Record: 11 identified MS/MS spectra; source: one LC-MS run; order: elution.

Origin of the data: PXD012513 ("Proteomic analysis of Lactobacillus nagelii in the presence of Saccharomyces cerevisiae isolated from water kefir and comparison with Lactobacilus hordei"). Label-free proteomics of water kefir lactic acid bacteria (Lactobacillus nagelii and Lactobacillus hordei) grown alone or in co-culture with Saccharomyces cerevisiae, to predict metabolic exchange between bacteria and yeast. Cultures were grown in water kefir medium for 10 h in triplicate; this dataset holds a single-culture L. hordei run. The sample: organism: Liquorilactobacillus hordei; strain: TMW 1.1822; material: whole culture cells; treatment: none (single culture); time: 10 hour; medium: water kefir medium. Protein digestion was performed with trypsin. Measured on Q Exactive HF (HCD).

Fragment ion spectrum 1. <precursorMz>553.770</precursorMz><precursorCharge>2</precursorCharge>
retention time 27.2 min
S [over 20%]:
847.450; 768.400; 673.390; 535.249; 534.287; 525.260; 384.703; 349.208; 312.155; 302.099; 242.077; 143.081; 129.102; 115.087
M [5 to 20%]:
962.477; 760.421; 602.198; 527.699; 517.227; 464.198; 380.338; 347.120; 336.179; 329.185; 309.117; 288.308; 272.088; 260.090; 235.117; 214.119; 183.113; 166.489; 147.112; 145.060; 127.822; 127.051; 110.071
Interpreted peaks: 147.11 = y1, 349.21 = y3, 673.39 = y6, 760.42 = y7, 847.45 = y8, 962.48 = y9, 525.26 = y10^2, 145.06 = b2, 260.09 = b3, 347.12 = b4, 129.10 = y1-H2O, 127.05 = b2-H2O, 242.08 = b3-H2O
Leading candidate: GSDSSPNITTK (confident)
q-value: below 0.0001
Observed mass: 1105.525 Da
Order not fixed by the main ion series: P6-I8

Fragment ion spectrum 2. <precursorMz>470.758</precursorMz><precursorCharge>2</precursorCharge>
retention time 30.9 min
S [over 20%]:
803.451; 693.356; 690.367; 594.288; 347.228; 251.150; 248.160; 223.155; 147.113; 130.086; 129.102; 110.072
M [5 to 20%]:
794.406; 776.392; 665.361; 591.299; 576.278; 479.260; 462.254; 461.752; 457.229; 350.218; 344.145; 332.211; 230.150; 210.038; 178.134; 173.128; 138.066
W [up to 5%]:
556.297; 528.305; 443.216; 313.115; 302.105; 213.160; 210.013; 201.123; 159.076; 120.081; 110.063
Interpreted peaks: 147.11 = y1, 248.16 = y2, 347.23 = y3, 462.25 = y4, 591.30 = y5, 690.37 = y6, 803.45 = y7, 251.15 = b2, 350.22 = b3, 479.26 = b4, 594.29 = b5, 693.36 = b6, 794.41 = b7, 129.10 = y1-H2O, 130.09 = y1-NH3, 230.15 = y2-H2O, 332.21 = b3-H2O, 576.28 = b5-H2O, 776.39 = b7-H2O, 223.16 = a2, 665.36 = a6, 461.75 = precursor-H2O^2, 173.13 = internal VT-CO, 201.12 = internal VT, 213.16 = internal LV, 344.15 = internal VED, 443.22 = internal VEDV, 457.23 = internal LVED, 110.07 = imm(H)
Leading candidate: HLVEDVTK (confident)
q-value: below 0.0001
Observed mass: 939.501 Da
Order not fixed by the main ion series: none

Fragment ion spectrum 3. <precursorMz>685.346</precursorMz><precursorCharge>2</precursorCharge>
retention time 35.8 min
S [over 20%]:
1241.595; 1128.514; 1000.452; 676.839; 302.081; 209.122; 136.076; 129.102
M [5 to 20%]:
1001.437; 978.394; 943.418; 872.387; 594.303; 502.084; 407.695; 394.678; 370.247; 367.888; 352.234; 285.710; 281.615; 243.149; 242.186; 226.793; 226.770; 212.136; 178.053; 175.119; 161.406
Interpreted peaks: 175.12 = y1, 594.30 = y5, 872.39 = y7, 943.42 = y8, 1000.45 = y9, 1128.51 = y10, 1241.60 = y11, 242.19 = b2, 370.25 = b3, 352.23 = b3-H2O, 676.84 = precursor-NH3^2, 136.08 = imm(Y)
Leading candidate: KLQGAYDNAAYR (confident)
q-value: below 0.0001
Observed mass: 1368.677 Da
Order not fixed by the main ion series: Y6-D7, N8-Y11

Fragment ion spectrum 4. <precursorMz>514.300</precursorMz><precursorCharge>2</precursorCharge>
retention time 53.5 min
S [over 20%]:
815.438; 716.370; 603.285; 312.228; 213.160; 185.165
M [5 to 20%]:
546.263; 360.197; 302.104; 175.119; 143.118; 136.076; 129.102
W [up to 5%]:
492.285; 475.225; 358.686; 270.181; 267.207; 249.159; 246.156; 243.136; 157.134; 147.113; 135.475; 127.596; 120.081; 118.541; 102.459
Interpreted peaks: 175.12 = y1, 246.16 = y2, 360.20 = y3, 475.23 = y4, 546.26 = y5, 603.29 = y6, 716.37 = y7, 358.69 = y7^2, 815.44 = y8, 213.16 = b2, 312.23 = b3, 185.17 = a2, 270.18 = internal VIG
Leading candidate: VLVIGADNAR (confident)
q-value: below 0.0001
Observed mass: 1026.585 Da
Order not fixed by the main ion series: V1-L2

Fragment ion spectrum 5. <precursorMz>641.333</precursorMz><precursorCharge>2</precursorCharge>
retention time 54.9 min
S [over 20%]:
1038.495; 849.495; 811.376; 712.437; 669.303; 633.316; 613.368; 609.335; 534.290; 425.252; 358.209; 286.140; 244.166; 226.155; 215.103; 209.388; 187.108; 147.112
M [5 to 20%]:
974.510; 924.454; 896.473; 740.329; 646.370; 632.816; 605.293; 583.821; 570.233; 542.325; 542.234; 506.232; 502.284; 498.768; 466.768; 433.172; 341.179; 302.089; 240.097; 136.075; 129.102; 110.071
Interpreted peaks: 147.11 = y1, 244.17 = y2, 358.21 = y3, 542.33 = y5, 613.37 = y6, 712.44 = y7, 849.50 = y8, 425.25 = y8^2, 498.77 = y9^2, 534.29 = y10^2, 583.82 = y11^2, 215.10 = b2, 286.14 = b3, 433.17 = b4, 570.23 = b5, 669.30 = b6, 740.33 = b7, 811.38 = b8, 924.45 = b9, 1038.50 = b10, 129.10 = y1-H2O, 226.16 = y2-H2O, 341.18 = y3-NH3, 466.77 = y9-CH4SO^2, 502.28 = y10-CH4SO^2, 506.23 = b5-CH4SO, 974.51 = b10-CH4SO, 187.11 = a2, 609.34 = precursor-CH4SO^2, 632.82 = precursor-NH3^2, 110.07 = imm(H), 633.32 = precursor-NH3^2 iso1
Leading candidate: DVAM(+15.99)HVAAINPK (confident)
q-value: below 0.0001
Observed mass: 1280.651 Da
Order not fixed by the main ion series: none

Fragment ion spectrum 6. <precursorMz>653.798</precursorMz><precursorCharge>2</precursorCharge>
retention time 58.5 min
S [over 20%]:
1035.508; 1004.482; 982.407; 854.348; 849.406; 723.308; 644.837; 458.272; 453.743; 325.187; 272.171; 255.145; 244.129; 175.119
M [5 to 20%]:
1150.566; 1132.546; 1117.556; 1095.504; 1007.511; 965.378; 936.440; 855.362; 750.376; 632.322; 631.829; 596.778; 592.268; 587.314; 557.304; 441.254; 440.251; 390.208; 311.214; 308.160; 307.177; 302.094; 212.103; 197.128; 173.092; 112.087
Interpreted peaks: 175.12 = y1, 390.21 = y4, 592.27 = y6, 723.31 = y7, 854.35 = y8, 982.41 = y9, 596.78 = y11^2, 212.10 = b2, 325.19 = b3, 965.38 = y9-NH3, 307.18 = b3-H2O, 308.16 = b3-NH3, 112.09 = imm(R-NH3)
Leading candidate: NPIQMMSDSGAR (confident)
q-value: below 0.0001
Observed mass: 1305.581 Da
Order not fixed by the main ion series: S7-D8, S9-A11

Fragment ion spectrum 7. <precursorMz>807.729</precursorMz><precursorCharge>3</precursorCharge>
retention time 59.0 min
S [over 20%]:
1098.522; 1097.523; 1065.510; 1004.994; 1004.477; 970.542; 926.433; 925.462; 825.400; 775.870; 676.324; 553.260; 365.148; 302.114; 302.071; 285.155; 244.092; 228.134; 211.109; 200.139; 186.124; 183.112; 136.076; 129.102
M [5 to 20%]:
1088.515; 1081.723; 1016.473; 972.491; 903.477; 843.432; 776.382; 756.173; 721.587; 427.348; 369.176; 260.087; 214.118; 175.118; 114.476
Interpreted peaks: 553.26 = y4, 775.87 = y13^2, 825.40 = y14^2, 925.46 = y16^2, 1097.52 = y20^2, 228.13 = b2, 285.16 = b3, 129.10 = y1-H2O, 1088.52 = y20-H2O^2, 211.11 = b2-NH3, 200.14 = a2, 244.09 = internal GEG, 136.08 = imm(Y)
Leading candidate: INGEGTTVVM(+15.99)ATHNSQIVDQYK (probable)
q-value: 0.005
Observed mass: 2420.165 Da
Order not fixed by the main ion series: I1-N2, E4-T6, T7-V8, M10-V18, D19-K22

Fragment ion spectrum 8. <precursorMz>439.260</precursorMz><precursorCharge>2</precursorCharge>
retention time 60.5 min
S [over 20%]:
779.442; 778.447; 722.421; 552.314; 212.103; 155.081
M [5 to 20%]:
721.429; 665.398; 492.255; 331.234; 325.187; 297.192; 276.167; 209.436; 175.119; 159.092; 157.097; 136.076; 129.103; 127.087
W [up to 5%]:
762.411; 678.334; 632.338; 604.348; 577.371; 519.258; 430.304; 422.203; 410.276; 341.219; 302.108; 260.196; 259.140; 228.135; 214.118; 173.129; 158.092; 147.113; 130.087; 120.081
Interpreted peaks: 147.11 = y1, 260.20 = y2, 331.23 = y3, 430.30 = y4, 577.37 = y5, 721.43 = y7, 778.45 = y8, 157.10 = b2, 214.12 = b3, 130.09 = y1-NH3, 129.10 = a2, 120.08 = imm(F)
Leading candidate: VGGSFVALK (confident)
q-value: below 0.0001
Observed mass: 876.505 Da
Order not fixed by the main ion series: none

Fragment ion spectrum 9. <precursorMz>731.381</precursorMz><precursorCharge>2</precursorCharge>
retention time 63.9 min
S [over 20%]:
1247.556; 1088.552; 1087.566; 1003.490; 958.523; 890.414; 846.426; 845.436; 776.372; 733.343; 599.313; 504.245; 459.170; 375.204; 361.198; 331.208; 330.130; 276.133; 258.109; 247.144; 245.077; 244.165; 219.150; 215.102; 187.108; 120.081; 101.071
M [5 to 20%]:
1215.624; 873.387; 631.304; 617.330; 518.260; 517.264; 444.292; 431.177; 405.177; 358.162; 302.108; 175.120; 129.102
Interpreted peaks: 244.17 = y2, 517.26 = y5, 631.30 = y6, 845.44 = y8, 958.52 = y9, 1087.57 = y10, 1215.62 = y11, 247.14 = b2, 375.20 = b3, 504.25 = b4, 617.33 = b5, 129.10 = y1-H2O, 358.16 = y7-NH3^2, 599.31 = b5-H2O, 219.15 = a2, 405.18 = internal FQE, 518.26 = internal FQEI, 101.07 = imm(Q), 120.08 = imm(F)
Leading candidate: VFQEIITNGSEPK (confident)
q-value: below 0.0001
Observed mass: 1460.747 Da
Order not fixed by the main ion series: V1-F2, I6-T7, G9-E11, P12-K13

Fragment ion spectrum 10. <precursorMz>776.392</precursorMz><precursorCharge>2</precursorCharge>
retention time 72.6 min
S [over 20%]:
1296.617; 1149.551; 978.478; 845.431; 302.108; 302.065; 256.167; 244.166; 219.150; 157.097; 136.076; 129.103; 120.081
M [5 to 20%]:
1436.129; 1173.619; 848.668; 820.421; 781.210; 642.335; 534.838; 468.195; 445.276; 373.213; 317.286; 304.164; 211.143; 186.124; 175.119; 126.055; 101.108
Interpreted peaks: 244.17 = y2, 820.42 = y7, 978.48 = y9, 1149.55 = y11, 1296.62 = y12, 157.10 = b2, 256.17 = b3, 129.10 = a2, 304.16 = internal VFG, 101.11 = imm(K), 120.08 = imm(F), 136.08 = imm(Y)
Leading candidate: GVVFGNGTGDLYQPK (probable)
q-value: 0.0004
Observed mass: 1550.769 Da
Order not fixed by the main ion series: G1-V2, G5-N6, G7-T8, G9-Q13, P14-K15

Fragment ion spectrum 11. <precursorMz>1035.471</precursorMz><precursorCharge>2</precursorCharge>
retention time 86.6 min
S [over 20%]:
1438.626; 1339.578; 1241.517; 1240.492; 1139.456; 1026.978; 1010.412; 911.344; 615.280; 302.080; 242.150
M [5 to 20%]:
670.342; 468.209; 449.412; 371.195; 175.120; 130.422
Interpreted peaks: 175.12 = y1, 911.34 = y8, 1010.41 = y9, 1139.46 = y10, 1240.49 = y11, 1339.58 = y12, 1438.63 = y13, 242.15 = b2, 371.20 = b3, 468.21 = b4-NH3, 615.28 = b5-NH3, 1026.98 = precursor-NH3^2
Leading candidate: QLENFVVTEVC(+57.02)SAC(+57.02)NGSR (confident)
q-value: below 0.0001
Observed mass: 2068.927 Da
Order not fixed by the main ion series: Q1-L2, N4-F5, C11-S17